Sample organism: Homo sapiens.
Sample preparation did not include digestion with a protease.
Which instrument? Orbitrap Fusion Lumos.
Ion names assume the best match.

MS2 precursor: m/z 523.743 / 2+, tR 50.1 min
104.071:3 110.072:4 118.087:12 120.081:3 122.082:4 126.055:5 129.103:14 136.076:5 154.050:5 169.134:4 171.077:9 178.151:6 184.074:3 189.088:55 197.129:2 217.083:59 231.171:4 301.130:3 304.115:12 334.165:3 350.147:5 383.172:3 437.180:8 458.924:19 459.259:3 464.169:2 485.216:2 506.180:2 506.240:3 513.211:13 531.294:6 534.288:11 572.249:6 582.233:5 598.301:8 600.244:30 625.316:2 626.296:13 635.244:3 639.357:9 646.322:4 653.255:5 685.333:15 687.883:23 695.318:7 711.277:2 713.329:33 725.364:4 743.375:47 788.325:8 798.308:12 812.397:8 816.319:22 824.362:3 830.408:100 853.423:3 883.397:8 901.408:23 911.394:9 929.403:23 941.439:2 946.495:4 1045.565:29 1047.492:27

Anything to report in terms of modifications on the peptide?
No, none.

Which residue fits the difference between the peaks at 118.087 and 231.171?
The spacing comes out at 113.084. That corresponds to leucine or isoleucine (L/I), residue mass 113.084.

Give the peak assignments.
y1 118.087 | y2 231.171 | y4 531.294 | y5 646.322 | y6 743.375 | y7 830.408 | b2 217.083 | b3 304.115 | b6 653.255 | b7 816.319 | b8 929.403 | y6-H2O 725.364 | y7-H2O 812.397 | y8-H2O 941.439 | b6-H2O 635.244 | b7-H2O 798.308 | b8-H2O 911.394 | a2 189.088 | a7 788.325 | a8 901.408 | int(HY) 301.130 | int(PDH) 350.147 | int(SPDH) 437.180 | int(PDHY) 513.211 | int(PDHYL) 626.296 | imm. H 110.072 | imm. Y 136.076

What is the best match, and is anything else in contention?
#1 SESPDHYLV, confident

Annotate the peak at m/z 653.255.
The m/z 653.255 peak is b6, meaning the first 6 residues (SESPDH), charge 1+.

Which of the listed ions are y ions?
y1, y2, y4, y5, y6 and y7.

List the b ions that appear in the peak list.
b2, b3, b6, b7 and b8.